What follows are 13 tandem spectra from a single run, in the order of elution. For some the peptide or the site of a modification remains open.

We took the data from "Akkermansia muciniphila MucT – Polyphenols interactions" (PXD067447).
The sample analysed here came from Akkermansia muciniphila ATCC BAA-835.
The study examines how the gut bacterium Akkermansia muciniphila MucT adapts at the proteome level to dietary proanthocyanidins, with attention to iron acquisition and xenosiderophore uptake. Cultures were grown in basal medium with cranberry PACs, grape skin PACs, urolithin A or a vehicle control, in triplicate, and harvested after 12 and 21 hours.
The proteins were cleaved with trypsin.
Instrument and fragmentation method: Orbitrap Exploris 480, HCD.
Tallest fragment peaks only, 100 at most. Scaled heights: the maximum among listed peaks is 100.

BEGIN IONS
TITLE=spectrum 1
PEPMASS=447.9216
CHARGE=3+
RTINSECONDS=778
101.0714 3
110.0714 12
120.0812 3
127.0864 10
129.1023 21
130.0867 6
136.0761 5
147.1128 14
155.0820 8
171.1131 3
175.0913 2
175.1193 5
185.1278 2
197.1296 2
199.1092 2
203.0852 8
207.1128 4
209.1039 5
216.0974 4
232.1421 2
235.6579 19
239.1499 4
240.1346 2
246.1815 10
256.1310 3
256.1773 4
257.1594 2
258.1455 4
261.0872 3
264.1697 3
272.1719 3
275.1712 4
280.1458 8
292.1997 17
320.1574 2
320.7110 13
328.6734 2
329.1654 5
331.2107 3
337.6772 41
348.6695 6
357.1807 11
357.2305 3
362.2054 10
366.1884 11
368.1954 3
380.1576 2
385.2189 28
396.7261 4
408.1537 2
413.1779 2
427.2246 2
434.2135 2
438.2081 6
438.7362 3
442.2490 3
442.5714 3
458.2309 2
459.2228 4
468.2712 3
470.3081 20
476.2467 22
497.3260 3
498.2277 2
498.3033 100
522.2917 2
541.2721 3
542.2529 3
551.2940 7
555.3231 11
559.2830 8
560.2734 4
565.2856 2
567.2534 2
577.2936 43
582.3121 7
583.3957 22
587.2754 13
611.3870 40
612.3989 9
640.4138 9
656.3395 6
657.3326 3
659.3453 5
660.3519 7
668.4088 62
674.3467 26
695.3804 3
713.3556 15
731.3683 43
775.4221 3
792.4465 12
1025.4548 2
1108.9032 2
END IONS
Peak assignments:
- 147.1128: y1+
- 275.1712: y2+
- 362.2054: y3+
- 476.2467: y4+
- 577.2936: y5+
- 674.3467: y6+
- 337.6772: y6++
- 731.3683: y7+
- 366.1884: y7++
- 256.1773: b2+
- 385.2189: b3+
- 498.3033: b4+
- 611.3870: b5+
- 668.4088: b6+
- 129.1023: y1-H2O+
- 130.0867: y1-NH3+
- 257.1594: y2-H2O+
- 258.1455: y2-NH3+
- 458.2309: y4-H2O+
- 459.2228: y4-NH3+
- 559.2830: y5-H2O+
- 560.2734: y5-NH3+
- 280.1458: y5-H2O++
- 656.3395: y6-H2O+
- 328.6734: y6-H2O++
- 329.1654: y6-NH3++
- 713.3556: y7-H2O+
- 357.1807: y7-H2O++
- 239.1499: b2-NH3+
- 120.0812: b2-NH3++
- 368.1954: b3-NH3+
- 470.3081: a4+
- 583.3957: a5+
- 640.4138: a6+
- 442.2490: p-NH3+++
- 127.0864: internal GP-CO
- 155.0820: internal GP
- 171.1131: internal LG
- 199.1092: internal PT
- 216.0974: internal TN
- 256.1310: internal GPT
- 101.0714: imm Q
Ranking:
  VRELLGPTNSQK - 99%

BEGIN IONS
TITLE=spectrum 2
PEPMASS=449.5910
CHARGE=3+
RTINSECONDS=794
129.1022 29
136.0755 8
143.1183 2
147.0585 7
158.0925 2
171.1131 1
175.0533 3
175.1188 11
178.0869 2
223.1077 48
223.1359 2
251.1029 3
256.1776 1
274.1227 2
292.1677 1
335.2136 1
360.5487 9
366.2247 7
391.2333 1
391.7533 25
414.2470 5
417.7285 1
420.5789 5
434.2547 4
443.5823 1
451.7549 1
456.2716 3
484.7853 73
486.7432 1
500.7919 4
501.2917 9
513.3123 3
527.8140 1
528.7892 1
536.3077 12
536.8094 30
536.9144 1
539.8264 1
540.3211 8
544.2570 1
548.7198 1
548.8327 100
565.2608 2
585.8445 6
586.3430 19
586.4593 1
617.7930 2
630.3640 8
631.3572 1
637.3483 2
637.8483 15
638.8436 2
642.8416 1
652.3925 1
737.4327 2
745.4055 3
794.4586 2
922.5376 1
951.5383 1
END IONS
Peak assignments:
- 175.1188: y1+
- 414.2470: y4+
- 513.3123: y5+
- 335.2136: y6++
- 391.7533: y7++
- 456.2716: y8++
- 484.7853: y9++
- 548.8327: y10++
- 366.2247: y10+++
- 630.3640: y11++
- 420.5789: y11+++
- 251.1029: b2+
- 565.2608: b5+
- 417.7285: b7++
- 158.0925: y1-NH3+
- 652.3925: y6-NH3+
- 951.5383: y9-NH3+
- 539.8264: y10-H2O++
- 540.3211: y10-NH3++
- 223.1077: a2+
- 443.5823: p-H2O+++
- 256.1776: internal RV
- 292.1677: internal YK
- 136.0755: imm Y
Ranking:
  SYKGEIRVPAAR - 99%

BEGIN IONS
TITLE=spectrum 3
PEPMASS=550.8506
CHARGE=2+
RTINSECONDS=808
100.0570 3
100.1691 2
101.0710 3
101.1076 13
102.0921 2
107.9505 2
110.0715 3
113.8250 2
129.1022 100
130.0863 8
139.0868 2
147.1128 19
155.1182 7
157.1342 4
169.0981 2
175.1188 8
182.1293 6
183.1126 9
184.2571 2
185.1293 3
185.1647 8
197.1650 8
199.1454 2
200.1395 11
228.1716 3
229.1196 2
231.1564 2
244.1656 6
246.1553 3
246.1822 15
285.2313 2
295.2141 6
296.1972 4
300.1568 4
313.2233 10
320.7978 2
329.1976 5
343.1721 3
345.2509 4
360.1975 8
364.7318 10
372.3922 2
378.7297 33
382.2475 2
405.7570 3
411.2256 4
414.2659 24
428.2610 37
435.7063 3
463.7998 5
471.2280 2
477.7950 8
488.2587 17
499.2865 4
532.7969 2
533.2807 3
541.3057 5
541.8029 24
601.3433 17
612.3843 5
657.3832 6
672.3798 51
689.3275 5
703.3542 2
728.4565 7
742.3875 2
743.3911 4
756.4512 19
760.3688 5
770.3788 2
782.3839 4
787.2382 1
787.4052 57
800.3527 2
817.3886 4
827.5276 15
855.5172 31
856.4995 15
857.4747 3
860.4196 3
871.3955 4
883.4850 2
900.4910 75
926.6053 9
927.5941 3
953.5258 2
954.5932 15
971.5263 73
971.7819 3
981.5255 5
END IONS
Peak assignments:
- 147.1128: y1+
- 246.1822: y2+
- 345.2509: y3+
- 657.3832: b6+
- 329.1976: b6++
- 756.4512: b7+
- 378.7297: b7++
- 855.5172: b8+
- 428.2610: b8++
- 954.5932: b9+
- 477.7950: b9++
- 129.1022: y1-H2O+
- 130.0863: y1-NH3+
- 228.1716: y2-H2O+
- 728.4565: a7+
- 827.5276: a8+
- 101.1076: imm K
Ranking:
  GRKFPAVVVK - 80%
  GKRFPAVVVK - 10%
The order of two neighbouring residues is in doubt.
Probably mixed in: KALDALQNAR, charge 2, m/z 550.32; its peaks: y1+ 175.1188, b2+ 200.1395, y2+ 246.1553, b3+ 313.2233, y3+ 360.1975, y4+ 488.2587, b5+ 499.2865, y5+ 601.3433, y6+ 672.3798, y7+ 787.4052, y8+ 900.4910, y9+ 971.5263

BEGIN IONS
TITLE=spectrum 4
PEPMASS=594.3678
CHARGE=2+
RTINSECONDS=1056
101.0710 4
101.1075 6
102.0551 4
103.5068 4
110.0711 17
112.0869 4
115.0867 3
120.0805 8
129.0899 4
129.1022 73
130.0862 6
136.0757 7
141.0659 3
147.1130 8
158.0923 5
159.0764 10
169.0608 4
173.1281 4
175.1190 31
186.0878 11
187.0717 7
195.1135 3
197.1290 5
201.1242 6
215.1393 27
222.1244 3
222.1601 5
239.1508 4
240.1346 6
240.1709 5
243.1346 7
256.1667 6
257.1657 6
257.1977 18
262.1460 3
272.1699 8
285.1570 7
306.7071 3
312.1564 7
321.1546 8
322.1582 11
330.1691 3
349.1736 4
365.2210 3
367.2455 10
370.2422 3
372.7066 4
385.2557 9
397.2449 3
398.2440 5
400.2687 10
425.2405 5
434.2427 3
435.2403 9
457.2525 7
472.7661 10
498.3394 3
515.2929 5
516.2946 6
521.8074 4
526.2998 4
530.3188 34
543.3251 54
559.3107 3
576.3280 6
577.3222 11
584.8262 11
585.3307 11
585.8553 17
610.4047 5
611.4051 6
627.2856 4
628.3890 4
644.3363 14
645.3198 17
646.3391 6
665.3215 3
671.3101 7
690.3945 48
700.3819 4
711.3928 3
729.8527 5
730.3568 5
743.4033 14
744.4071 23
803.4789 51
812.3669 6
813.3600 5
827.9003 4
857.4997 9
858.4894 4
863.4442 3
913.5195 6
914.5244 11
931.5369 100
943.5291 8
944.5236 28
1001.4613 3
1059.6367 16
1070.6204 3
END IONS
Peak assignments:
- 175.1190: y1+
- 543.3251: y5+
- 272.1699: y5++
- 690.3945: y6+
- 803.4789: y7+
- 931.5369: y8+
- 1059.6367: y9+
- 530.3188: y9++
- 257.1977: b2+
- 385.2557: b3+
- 498.3394: b4+
- 158.0923: y1-NH3+
- 526.2998: y5-NH3+
- 913.5195: y8-H2O+
- 521.8074: y9-NH3++
- 240.1709: b2-NH3+
- 367.2455: b3-H2O+
- 398.2440: b7-H2O++
- 101.1075: a1+
- 585.8553: p-NH3++
- 173.1281: internal IS-CO
- 201.1242: internal IS
- 370.2422: internal KQL
- 101.0710: imm Q
- 112.0869: imm R-NH3
- 120.0805: imm F
Ranking:
  KKQLFPAISR - 99%
Probably mixed in: ELSLVEDKPR, charge 2, m/z 593.33; its peaks: b2+ 243.1346, b3+ 330.1691, y3+ 400.2687, y4+ 515.2929, y5+ 644.3363, y6+ 743.4033

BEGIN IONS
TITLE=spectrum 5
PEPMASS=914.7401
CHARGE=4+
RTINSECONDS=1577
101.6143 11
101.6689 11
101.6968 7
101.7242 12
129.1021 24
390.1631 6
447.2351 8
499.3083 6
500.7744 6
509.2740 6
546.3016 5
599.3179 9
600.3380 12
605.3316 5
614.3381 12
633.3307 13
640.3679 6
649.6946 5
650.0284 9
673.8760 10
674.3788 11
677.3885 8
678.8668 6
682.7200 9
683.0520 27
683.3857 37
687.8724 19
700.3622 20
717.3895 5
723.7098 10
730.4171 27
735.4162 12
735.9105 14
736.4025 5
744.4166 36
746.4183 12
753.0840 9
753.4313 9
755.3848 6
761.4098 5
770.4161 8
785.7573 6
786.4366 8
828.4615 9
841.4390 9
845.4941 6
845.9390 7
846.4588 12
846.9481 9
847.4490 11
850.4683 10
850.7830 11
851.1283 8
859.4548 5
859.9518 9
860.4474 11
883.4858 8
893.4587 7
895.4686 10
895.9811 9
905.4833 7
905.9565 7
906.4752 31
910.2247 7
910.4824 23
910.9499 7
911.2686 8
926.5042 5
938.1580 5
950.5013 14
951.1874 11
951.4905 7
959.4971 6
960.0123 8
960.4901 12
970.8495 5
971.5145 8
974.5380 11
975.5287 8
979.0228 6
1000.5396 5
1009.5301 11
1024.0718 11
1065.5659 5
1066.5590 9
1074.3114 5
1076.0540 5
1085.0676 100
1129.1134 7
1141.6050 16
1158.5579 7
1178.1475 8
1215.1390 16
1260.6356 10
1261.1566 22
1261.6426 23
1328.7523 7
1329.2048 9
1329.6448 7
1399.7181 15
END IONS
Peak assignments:
- 447.2351: y5+
- 546.3016: y6+
- 633.3307: y7+
- 746.4183: y8+
- 845.4941: y9+
- 974.5380: y10+
- 1399.7181: y14+
- 979.0228: y19++
- 1085.0676: y21++
- 723.7098: y21+++
- 1141.6050: y22++
- 761.4098: y22+++
- 1215.1390: y23++
- 847.4490: y33++++
- 599.3179: b5+
- 700.3622: b6+
- 828.4615: b7+
- 1000.5396: b9+
- 500.7744: b9++
- 614.3381: b12++
- 687.8724: b13++
- 744.4166: b14++
- 850.4683: b16++
- 1129.1134: b21++
- 753.0840: b21+++
- 970.8495: b27+++
- 1076.0540: y21-H2O++
- 605.3316: b12-H2O++
- 678.8668: b13-H2O++
- 735.4162: b14-H2O++
- 735.9105: b14-NH3++
- 841.4390: b16-H2O++
- 910.2247: p-H2O++++
- 910.4824: p-NH3++++
Ranking:
  RIEAETKTAGGLFLPDTAKEKPQEAEVISVGTGGR - 90%

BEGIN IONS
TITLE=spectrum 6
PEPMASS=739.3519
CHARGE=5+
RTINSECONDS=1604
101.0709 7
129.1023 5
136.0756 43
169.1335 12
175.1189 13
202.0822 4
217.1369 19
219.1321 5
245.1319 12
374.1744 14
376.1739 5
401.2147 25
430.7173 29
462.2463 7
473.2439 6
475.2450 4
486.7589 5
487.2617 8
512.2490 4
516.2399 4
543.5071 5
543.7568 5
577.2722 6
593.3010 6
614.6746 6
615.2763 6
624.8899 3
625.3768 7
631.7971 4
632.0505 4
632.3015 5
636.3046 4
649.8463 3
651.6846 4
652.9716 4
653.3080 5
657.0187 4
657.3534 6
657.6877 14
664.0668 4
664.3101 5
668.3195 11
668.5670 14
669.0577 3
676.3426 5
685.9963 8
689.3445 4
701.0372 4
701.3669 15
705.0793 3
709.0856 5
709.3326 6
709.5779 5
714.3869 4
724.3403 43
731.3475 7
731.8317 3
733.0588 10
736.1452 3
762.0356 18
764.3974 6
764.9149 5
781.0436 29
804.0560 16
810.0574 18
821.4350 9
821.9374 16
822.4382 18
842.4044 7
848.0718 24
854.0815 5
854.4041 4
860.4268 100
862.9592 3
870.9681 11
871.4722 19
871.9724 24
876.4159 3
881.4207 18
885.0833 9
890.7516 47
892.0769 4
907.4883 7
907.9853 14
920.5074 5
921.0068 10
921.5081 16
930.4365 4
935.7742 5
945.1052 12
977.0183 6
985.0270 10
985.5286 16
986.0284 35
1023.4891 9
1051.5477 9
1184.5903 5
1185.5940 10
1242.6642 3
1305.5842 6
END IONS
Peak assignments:
- 175.1189: y1+
- 462.2463: y3+
- 577.2722: y4+
- 676.3426: y5+
- 860.4268: y7+
- 430.7173: y7++
- 1023.4891: y8+
- 512.2490: y8++
- 615.2763: b15+++
- 652.9716: b16+++
- 685.9963: b17+++
- 724.3403: b18+++
- 762.0356: b19+++
- 781.0436: b20+++
- 810.0574: b21+++
- 848.0718: b22+++
- 890.7516: b23+++
- 945.1052: b24+++
- 101.0709: imm Q
- 136.0756: imm Y
- 653.3080: b16+++ isotope
Ranking:
  ARDMSRPTHYERNNDIVDLGSNQYPSVDWTR - 90%

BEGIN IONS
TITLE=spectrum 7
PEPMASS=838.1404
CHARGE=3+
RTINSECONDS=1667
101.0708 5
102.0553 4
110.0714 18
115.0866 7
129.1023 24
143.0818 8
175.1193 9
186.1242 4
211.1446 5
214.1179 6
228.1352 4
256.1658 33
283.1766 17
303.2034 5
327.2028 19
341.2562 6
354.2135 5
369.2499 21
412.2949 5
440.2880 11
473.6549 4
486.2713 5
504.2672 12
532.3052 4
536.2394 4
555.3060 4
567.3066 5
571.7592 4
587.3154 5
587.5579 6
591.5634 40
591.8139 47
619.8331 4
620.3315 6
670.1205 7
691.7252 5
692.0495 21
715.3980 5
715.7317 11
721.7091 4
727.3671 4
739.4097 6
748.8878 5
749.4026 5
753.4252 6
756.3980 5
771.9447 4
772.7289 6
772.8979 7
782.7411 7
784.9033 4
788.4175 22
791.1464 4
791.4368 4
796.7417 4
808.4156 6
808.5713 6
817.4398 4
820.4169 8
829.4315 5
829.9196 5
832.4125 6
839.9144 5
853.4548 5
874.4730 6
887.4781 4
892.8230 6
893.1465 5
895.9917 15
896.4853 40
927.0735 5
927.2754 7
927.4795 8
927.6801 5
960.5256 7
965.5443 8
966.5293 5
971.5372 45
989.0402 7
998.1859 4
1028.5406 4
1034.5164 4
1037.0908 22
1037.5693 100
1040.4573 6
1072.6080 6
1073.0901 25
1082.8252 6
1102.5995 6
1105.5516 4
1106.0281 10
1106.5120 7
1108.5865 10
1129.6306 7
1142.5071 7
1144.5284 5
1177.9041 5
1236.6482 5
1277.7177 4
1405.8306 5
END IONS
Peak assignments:
- 175.1193: y1+
- 874.4730: y8+
- 971.5372: y9+
- 486.2713: y9++
- 1108.5865: y10+
- 1236.6482: y11+
- 895.9917: y17++
- 143.0818: b2+
- 256.1658: b3+
- 369.2499: b4+
- 440.2880: b5+
- 887.4781: y17-NH3++
- 115.0866: a2+
- 341.2562: a4+
- 412.2949: a5+
- 283.1766: internal PGK
- 354.2135: internal APGK
- 101.0708: imm Q
- 102.0553: imm E
- 110.0714: imm H
Ranking:
  AAIIAPGKPSVTAVQHPGVMAVIER - 90%

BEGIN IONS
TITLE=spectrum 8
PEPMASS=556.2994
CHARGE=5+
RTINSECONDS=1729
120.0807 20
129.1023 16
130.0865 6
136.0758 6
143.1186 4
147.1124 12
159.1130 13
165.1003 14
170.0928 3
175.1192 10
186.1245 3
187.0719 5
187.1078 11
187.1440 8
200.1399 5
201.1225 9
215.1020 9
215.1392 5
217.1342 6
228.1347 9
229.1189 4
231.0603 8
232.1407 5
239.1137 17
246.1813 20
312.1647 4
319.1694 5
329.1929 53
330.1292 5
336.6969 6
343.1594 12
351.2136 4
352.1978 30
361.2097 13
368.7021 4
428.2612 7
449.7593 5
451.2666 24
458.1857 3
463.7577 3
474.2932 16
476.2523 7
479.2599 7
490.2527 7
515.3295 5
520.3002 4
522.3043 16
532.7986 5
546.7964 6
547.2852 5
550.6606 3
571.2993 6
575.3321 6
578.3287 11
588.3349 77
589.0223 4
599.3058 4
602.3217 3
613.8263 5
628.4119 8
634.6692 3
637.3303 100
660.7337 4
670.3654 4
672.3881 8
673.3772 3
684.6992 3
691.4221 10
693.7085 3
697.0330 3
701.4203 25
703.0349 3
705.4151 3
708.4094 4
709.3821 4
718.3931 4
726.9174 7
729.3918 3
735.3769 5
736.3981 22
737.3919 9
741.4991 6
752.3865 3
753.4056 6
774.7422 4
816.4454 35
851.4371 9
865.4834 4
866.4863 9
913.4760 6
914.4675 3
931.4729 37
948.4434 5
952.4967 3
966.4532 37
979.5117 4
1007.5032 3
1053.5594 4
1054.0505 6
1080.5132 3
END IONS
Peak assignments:
- 175.1192: y1+
- 232.1407: y2+
- 329.1929: y3+
- 165.1003: y3++
- 428.2612: y4+
- 575.3321: y5+
- 672.3881: y6+
- 336.6969: y6++
- 187.1078: b2+
- 634.6692: b18+++
- 1053.5594: b20++
- 312.1647: y3-NH3+
- 736.3981: y13-H2O++
- 228.1347: b5-H2O++
- 159.1130: a2+
- 120.0807: imm F
Ranking:
  SVTGKPIKFSGEGEKLDQFGPFVPGR - 90%
Probably mixed in: THLVADVDDINIDVK, charge 3, m/z 556.30; its peaks: y1+ 147.1124, b2+ 239.1137, y2+ 246.1813, b3+ 352.1978, y3+ 361.2097, b4+ 451.2666, y4+ 474.2932, b5+ 522.3043, y5+ 588.3349, b6+ 637.3303, y6+ 701.4203, y7+ 816.4454, y8+ 931.4729, b9+ 966.4532

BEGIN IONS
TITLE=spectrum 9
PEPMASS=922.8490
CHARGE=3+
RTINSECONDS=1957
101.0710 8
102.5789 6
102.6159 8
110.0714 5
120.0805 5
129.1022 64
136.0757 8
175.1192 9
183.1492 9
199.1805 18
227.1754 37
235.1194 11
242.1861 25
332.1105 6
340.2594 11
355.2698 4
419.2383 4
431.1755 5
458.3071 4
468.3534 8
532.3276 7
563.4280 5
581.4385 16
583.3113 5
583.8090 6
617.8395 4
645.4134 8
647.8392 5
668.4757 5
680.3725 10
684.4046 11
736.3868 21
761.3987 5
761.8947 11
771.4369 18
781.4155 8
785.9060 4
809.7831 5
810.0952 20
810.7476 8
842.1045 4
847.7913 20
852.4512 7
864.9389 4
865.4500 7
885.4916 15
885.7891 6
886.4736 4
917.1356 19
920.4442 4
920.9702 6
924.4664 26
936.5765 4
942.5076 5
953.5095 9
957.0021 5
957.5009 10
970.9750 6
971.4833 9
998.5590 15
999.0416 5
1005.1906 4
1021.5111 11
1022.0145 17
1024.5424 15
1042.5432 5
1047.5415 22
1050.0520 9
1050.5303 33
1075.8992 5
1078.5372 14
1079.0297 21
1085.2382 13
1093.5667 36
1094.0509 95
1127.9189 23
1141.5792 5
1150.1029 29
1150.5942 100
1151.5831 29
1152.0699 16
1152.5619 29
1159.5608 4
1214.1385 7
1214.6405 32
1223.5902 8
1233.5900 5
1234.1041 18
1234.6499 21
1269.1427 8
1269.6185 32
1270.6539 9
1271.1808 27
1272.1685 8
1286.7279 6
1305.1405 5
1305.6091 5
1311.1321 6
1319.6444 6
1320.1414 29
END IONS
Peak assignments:
- 175.1192: y1+
- 458.3071: y4+
- 684.4046: y6+
- 771.4369: y7+
- 998.5590: y9+
- 864.9389: y16++
- 957.0021: y18++
- 1021.5111: y19++
- 1093.5667: y21++
- 1150.1029: y22++
- 1214.1385: y23++
- 227.1754: b2+
- 340.2594: b3+
- 468.3534: b4+
- 581.4385: b5+
- 668.4757: b6+
- 1141.5792: y22-NH3++
- 563.4280: b5-H2O+
- 199.1805: a2+
- 957.5009: y18++ isotope
- 1022.0145: y19++ isotope
Ranking:
  ILLKLSGEALRSPGSMDNISPEIVAR - 99%

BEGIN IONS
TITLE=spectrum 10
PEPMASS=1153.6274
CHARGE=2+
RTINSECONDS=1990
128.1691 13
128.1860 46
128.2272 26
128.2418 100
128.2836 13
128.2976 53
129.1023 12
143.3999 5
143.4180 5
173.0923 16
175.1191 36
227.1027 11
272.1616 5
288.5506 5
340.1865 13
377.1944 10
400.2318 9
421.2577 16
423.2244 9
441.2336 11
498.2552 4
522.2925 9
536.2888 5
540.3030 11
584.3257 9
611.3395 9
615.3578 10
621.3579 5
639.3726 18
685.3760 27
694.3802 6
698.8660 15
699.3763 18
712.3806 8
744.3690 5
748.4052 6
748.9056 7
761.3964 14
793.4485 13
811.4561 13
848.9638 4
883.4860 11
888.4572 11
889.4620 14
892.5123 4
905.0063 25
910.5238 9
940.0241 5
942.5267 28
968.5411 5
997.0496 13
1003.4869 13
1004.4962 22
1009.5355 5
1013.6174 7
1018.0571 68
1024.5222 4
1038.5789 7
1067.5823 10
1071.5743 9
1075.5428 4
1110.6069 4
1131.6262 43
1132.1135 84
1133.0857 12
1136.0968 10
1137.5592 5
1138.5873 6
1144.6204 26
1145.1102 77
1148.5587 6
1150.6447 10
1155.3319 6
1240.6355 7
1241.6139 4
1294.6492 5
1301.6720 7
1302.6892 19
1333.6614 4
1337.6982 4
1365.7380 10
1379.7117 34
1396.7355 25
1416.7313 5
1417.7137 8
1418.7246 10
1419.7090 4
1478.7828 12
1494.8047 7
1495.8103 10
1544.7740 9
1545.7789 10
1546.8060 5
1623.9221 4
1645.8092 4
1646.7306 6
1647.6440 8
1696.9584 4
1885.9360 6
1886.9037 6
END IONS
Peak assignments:
- 175.1191: y1+
- 685.3760: y6+
- 942.5267: y8+
- 1071.5743: y9+
- 1396.7355: y12+
- 698.8660: y12++
- 1495.8103: y13+
- 748.4052: y13++
- 905.0063: y16++
- 1018.0571: y18++
- 1067.5823: y19++
- 173.0923: b2+
- 272.1616: b3+
- 498.2552: b5+
- 611.3395: b6+
- 712.3806: b7+
- 811.4561: b8+
- 910.5238: b9+
- 1379.7117: y12-NH3+
- 1478.7828: y13-NH3+
- 1009.5355: y18-NH3++
- 694.3802: b7-H2O+
- 793.4485: b8-H2O+
- 892.5123: b9-H2O+
- 1144.6204: p-H2O++
- 1145.1102: p-NH3++
- 340.1865: internal PEL
- 441.2336: internal PELT
- 540.3030: internal PELTV
- 639.3726: internal PELTVV
- 748.9056: y13++ isotope
Ranking:
  TAVPELTVVPVEETRPGWVAR - 99%

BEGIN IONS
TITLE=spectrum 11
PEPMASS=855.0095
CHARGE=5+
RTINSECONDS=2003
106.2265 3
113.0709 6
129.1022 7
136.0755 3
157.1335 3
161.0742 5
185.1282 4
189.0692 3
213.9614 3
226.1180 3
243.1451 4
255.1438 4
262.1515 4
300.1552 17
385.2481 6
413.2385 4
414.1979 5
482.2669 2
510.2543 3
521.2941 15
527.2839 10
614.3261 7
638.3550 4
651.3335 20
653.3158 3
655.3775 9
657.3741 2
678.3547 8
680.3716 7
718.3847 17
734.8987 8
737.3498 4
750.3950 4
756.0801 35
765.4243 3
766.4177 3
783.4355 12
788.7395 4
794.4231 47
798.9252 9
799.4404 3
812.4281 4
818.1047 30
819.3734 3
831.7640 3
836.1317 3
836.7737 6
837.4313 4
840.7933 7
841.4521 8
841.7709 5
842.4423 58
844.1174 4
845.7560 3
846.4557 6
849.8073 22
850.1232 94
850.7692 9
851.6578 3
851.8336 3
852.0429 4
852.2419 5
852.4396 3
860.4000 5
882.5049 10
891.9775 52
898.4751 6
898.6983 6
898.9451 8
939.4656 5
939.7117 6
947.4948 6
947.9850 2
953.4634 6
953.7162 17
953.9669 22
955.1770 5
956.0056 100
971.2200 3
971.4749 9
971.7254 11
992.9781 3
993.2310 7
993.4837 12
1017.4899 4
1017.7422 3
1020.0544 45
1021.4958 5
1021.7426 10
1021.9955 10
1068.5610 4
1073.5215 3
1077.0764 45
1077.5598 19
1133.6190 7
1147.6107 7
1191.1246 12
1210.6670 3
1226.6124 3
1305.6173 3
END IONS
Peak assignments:
- 262.1515: y2+
- 846.4557: y7+
- 947.4948: y8+
- 651.3335: y11++
- 737.3498: y13++
- 189.0692: b2+
- 161.0742: a2+
- 136.0755: imm Y
Ranking:
  GMNSAGYGMGKDQLGLIHDRDTVAFYGDPAWTARLDESR - 60%
Probably mixed in: IADLNKQVSQLQGEVREVASQPR, charge 3, m/z 855.80; its peaks: b2+ 185.1282, b3+ 300.1552, b4+ 413.2385, b5+ 527.2839, b6+ 655.3775, b7+ 783.4355, b8+ 882.5049

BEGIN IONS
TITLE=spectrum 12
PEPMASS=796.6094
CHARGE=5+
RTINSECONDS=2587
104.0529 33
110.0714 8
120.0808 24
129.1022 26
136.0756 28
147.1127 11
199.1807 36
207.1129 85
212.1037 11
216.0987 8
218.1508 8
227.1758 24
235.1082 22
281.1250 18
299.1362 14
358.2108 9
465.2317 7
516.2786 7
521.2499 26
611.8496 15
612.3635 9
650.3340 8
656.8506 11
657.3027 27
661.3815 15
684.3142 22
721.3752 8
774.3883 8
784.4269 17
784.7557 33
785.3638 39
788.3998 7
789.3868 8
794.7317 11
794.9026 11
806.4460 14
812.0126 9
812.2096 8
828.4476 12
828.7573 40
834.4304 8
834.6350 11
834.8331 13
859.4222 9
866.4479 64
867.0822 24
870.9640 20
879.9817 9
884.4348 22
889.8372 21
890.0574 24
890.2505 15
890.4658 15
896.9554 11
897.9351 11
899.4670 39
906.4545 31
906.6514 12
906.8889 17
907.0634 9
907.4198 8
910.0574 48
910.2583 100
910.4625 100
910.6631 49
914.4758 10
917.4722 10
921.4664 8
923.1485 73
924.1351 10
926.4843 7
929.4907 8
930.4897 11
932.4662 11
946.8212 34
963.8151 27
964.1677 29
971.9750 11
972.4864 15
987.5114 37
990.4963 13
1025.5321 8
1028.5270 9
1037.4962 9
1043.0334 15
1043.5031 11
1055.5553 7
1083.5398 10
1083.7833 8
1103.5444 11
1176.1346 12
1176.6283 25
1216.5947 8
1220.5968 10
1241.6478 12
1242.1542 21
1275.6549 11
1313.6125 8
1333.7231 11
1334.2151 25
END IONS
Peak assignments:
- 521.2499: y5+
- 684.3142: y6+
- 785.3638: y7+
- 884.4348: y8+
- 1313.6125: y13+
- 657.3027: y13++
- 611.8496: b12++
- 661.3815: b13++
- 1176.1346: b23++
- 784.4269: b23+++
- 1241.6478: b24++
- 1333.7231: b26++
- 104.0529: imm M
- 136.0756: imm Y
- 784.7557: b23+++ isotope
- 1176.6283: b23++ isotope
- 1242.1542: b24++ isotope
- 1334.2151: b26++ isotope
Ranking:
  LDGKRPVLASNAVGGESALRLMDMLAPGGSMVTYGAMSR - 60%

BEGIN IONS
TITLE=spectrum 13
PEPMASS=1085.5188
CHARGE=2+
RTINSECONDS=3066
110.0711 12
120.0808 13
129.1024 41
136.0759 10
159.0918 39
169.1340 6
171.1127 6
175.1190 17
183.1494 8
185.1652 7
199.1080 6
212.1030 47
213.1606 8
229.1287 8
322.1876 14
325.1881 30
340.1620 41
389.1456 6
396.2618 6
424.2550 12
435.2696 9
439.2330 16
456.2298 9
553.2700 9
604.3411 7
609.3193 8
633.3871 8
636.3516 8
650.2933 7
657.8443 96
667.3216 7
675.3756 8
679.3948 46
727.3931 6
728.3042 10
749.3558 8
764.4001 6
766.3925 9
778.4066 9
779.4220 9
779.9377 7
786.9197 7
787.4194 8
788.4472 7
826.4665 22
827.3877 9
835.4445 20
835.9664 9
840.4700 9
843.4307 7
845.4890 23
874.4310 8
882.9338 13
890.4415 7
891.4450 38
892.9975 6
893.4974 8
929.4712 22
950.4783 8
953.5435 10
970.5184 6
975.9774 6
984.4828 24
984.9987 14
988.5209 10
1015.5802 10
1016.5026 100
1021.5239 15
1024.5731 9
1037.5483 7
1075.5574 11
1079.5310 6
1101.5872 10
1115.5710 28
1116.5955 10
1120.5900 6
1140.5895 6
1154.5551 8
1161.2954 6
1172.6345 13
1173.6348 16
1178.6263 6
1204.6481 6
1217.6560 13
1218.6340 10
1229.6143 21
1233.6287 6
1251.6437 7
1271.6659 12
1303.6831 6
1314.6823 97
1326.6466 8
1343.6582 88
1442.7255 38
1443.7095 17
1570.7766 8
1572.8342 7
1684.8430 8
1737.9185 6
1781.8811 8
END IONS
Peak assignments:
- 175.1190: y1+
- 322.1876: y2+
- 435.2696: y3+
- 679.3948: y5+
- 826.4665: y6+
- 929.4712: y7+
- 1016.5026: y8+
- 1115.5710: y9+
- 1229.6143: y10+
- 1343.6582: y11+
- 1442.7255: y12+
- 1570.7766: y13+
- 1781.8811: y15+
- 891.4450: y15++
- 984.4828: y16++
- 389.1456: b3+
- 728.3042: b6+
- 882.9338: y15-NH3++
- 975.9774: y16-NH3++
- 340.1620: internal PNQ
- 439.2330: internal PNQV
- 553.2700: internal PNQVN
- 120.0808: imm F
- 159.0918: imm W
Ranking:
  SDWPNQVNNVSCFPFIFR - 99%